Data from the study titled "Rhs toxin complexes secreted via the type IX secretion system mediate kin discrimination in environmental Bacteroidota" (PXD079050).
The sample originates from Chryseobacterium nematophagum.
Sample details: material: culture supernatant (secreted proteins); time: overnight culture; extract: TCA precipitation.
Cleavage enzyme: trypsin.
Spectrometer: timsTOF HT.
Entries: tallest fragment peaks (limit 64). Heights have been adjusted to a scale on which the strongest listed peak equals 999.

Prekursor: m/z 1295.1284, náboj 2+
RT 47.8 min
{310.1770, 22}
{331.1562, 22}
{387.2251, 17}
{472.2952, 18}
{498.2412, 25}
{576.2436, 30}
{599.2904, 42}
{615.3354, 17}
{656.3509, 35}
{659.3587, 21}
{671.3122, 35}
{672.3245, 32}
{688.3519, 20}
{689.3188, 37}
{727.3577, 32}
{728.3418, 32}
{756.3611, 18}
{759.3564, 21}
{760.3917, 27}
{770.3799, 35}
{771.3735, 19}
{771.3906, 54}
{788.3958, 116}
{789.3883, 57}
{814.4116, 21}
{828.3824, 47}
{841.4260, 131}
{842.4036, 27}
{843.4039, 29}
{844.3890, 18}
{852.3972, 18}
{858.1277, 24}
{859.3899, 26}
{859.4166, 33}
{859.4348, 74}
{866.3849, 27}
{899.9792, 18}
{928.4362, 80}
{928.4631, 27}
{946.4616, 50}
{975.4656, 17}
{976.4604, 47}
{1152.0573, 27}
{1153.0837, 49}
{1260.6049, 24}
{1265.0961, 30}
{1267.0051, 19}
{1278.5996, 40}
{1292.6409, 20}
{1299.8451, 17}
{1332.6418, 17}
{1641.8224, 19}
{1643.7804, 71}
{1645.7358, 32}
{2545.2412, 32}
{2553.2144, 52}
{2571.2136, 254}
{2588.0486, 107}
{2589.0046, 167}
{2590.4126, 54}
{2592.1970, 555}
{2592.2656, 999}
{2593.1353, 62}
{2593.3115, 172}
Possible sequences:
- TWSSNLVASPSENIQFTGATGMYK, probability 90%
Chemical formula: C114H173N29O38S
Calculated mass: 2588.2217 Da
Intensity explained: 17%
Bonds covered: 8 of 23
Order not fixed by the main ion series: T1-N5, L6-V7, P10-Q15, F16-A19, G21-M22, Y23-K24
Peak labels: b8-H2O at 841.4260 | b7 at 788.3958 | b8 at 859.4348 | y15 at 1643.7804 | b9 at 946.4616 | y5 at 599.2904 | b6-H2O at 671.3122 | b7-H2O at 770.3799 | b5 at 576.2436 | b9-H2O at 928.4631 | b8-NH3 at 842.4036 | y4 at 498.2412 | y2 at 310.1770 | b7-NH3 at 771.3735 | y9 at 975.4656